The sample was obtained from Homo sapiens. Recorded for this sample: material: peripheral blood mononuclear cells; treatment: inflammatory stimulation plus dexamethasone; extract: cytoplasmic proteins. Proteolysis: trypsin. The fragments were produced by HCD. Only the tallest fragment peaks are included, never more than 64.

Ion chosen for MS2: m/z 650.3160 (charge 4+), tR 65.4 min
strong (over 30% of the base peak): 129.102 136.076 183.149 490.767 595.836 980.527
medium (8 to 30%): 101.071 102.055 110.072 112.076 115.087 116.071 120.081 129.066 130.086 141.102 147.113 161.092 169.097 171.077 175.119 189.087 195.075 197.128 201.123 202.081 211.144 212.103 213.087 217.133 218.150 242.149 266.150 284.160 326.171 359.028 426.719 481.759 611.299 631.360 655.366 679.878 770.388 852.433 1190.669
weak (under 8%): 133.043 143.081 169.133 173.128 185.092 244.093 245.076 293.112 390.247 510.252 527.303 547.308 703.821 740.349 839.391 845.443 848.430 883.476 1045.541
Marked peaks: 101.07 (Imm-Q); 102.06 (Imm-E); 110.07 (Imm-H); 129.10 (y1-H2O); 130.09 (y1-NH3); 136.08 (Imm-Y); 141.10 (int. PA-CO); 147.11 (y1); 161.09 (a2); 169.10 (int. PA); 171.08 (b2-H2O); 183.15 (int. PL-CO); 189.09 (b2); 202.08 (int. SN); 211.14 (int. PL); 212.10 (int. NP); 242.15 (int. LQ); 244.09 (int. QD); 245.08 (int. DE); 266.15 (int. PAP); 284.16 (b3-H2O); 293.11 (int. EY); 326.17 (int. PLD); 390.25 (y3); 481.76 (y8-H2O++); 490.77 (y8++); 527.30 (y4); 547.31 (y9++); 595.84 (y10++); 631.36 (y11++); 655.37 (y5); 679.88 (y12++); 770.39 (y6); 883.48 (y7); 980.53 (y8); 1190.67 (y10)
Candidate: STLQDSDEYSNPAPLPLDQHSRK, near certain
Mods: none
Formula: C110H172N32O41
Theoretical neutral mass: 2597.2358 Da
Precursor mass error: -0.3 ppm
Explained intensity: 75%
Backbone bonds with an ion: 12 of 22
Protein match: Leupaxin (LPXN, O60711)
Location: 14-36
Taxon: Homo sapiens